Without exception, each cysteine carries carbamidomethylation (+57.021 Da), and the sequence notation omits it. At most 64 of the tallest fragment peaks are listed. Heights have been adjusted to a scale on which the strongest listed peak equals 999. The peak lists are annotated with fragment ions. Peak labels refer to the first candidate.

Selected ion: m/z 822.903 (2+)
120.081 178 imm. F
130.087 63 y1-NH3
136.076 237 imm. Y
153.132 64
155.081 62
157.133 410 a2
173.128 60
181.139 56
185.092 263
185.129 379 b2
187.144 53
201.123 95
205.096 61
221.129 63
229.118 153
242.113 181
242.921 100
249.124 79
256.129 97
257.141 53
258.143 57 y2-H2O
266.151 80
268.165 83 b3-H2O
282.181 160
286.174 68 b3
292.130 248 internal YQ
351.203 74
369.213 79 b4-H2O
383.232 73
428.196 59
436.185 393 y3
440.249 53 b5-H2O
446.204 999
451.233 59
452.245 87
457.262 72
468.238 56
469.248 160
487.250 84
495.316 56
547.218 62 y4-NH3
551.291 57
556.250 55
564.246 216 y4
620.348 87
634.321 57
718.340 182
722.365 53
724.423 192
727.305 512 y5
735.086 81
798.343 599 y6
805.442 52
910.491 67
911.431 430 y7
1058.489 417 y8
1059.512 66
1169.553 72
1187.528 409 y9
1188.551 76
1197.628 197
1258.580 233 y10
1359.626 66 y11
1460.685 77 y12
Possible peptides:
- ALTTAEFLAYQCEK - 99%
Modified residues: only the fixed ones | Chemical formula: C73H113N17O24S | Theoretical neutral mass: 1643.7865 Da | Residues the ladder does not order: A1-L2, C12-K14

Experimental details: In terms of species, the sample is from Homo sapiens. Recorded for this sample: run type: fraction series; material: primary fibroblasts, quiescent; genotype: mixed 1:1: Atg5 knockout and wild type with vector; method: SILAC 13C6 Arg/Lys heavy (wild type) vs light (Atg5-/-), high-pH fractionation, Q Exactive; silac mix: heavy wild type plus vector, light Atg5-/-; fraction: fraction 4. Fragmentation by HCD.